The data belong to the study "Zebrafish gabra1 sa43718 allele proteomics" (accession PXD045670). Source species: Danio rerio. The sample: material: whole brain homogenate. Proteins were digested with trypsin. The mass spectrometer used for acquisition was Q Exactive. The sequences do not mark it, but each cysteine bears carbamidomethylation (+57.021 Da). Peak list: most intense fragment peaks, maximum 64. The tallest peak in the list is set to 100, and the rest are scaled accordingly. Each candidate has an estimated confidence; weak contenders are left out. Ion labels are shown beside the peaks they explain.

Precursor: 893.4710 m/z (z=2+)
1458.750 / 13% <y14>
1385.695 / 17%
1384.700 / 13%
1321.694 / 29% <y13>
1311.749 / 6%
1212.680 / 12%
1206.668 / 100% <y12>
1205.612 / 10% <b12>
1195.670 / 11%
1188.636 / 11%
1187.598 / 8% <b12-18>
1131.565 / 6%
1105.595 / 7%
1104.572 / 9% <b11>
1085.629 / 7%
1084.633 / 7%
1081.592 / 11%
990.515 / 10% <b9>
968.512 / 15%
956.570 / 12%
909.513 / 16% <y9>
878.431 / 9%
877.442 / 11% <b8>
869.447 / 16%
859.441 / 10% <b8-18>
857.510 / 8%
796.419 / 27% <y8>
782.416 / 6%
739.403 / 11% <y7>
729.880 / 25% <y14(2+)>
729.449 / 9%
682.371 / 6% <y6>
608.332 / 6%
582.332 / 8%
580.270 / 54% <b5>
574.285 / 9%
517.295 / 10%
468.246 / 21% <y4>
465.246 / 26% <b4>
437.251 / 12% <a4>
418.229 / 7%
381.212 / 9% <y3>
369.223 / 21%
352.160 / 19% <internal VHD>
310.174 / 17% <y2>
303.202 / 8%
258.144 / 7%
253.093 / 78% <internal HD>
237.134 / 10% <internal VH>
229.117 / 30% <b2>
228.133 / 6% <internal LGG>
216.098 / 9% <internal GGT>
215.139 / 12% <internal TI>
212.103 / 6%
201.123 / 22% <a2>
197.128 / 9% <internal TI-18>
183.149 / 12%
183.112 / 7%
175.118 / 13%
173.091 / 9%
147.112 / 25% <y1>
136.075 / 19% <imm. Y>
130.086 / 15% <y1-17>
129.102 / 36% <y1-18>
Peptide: DLVHDPSLLGGTISAYK
Confidence in the match: near certain
Mods: none
Elemental formula: C80H128N20O26
Calculated mass: 1784.9309 Da
Mass error: -1.9 ppm
Explained intensity: 70%
From protein: Gephyrin (gphnb, A0A8M9PSF7)
Measured neutral mass: 1784.927 Da